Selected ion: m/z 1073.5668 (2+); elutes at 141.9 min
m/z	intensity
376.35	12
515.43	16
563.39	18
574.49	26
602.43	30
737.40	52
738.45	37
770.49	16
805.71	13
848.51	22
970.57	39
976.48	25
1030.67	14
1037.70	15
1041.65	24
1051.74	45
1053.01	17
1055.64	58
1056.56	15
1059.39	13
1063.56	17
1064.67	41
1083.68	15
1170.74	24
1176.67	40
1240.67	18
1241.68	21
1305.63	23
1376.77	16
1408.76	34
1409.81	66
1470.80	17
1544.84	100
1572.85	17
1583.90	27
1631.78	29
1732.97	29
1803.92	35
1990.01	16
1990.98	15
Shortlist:
#1 [TMT6plex]-IATSPAAELSPTELTEMR [near certain, 99%]
Mods: a TMT 6/10/11-plex tag on the N-terminus
Theoretical neutral mass: 2145.1190 Da
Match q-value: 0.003
Protein match: Large ribosomal subunit protein mL39 (Mrpl39, Q9JKF7)
Position in protein: 24-41
Neutral mass: 2145.119 Da
Peptide ends: one end was not made by the enzyme
Order taken from the database: P5-A6, P11-R18
Fragment ions:
ion	m/z
y8	976.48
y9	1063.56
y10	1176.67
y11	1305.63
y12	1376.77
y14	1544.84
y15	1631.78
y16	1732.97
y17	1803.92
b3	515.43
b4	602.43
b6	770.49
b8	970.57
b9	1083.68
b10	1170.74
a4	574.49
a9	1055.64
parent-H2O 2+	1064.67

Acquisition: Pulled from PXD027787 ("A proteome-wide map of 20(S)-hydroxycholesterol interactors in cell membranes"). Species sampled: Mus musculus. Conditions of this sample: strain: NIH3T3; material: cell lysate; extract: biotinylated 20(S)-hydroxycholesterol probe pulldown; method: TMT6plex labelling, real-time search. Proteins were proteolysed with trypsin. For these spectra the fragmentation method was CID. Fragment tolerance: 0.5 m/z.